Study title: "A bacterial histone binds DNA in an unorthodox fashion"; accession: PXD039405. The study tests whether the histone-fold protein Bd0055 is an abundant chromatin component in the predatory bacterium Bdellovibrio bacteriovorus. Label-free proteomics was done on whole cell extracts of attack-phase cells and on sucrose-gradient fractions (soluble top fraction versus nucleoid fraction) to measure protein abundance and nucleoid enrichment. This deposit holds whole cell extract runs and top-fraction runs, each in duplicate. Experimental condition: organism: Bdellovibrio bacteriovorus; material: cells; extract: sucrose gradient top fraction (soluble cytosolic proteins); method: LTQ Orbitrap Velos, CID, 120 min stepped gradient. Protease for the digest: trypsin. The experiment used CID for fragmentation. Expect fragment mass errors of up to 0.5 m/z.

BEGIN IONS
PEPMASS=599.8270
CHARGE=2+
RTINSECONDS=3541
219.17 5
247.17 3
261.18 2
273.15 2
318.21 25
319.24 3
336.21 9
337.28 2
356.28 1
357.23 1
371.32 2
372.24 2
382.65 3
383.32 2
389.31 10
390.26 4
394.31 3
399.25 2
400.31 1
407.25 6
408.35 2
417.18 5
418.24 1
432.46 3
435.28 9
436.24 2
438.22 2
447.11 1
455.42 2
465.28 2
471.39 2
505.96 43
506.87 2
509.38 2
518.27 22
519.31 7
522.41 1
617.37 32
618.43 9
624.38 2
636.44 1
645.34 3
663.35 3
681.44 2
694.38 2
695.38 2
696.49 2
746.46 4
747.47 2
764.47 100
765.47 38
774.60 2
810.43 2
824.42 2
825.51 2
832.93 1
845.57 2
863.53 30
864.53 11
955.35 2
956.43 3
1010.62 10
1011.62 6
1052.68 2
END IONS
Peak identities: y3 389.31; y4 518.27; y5 617.37; y6 764.47; y7 863.53; y7++ 432.46; y8 1010.62; y8++ 505.96; b3 336.21; b4 435.28; b6 681.44; b9 1052.68; y3-NH3 372.24; y6-H2O 746.46; b3-H2O 318.21; b4-H2O 417.18; b6-H2O 663.35; a4 407.25; b4-H2O isotope 418.24; b4 isotope 436.24; y4 isotope 519.31; y5 isotope 618.43; y6 isotope 765.47; y7 isotope 864.53; y8 isotope 1011.62
Candidate: STFVFVEK[+57.0215]GK
Posterior probability: 60%
Other contenders: STFVFVEKGK[+57.0215], probability 10%
Neutral mass: 1197.639 Da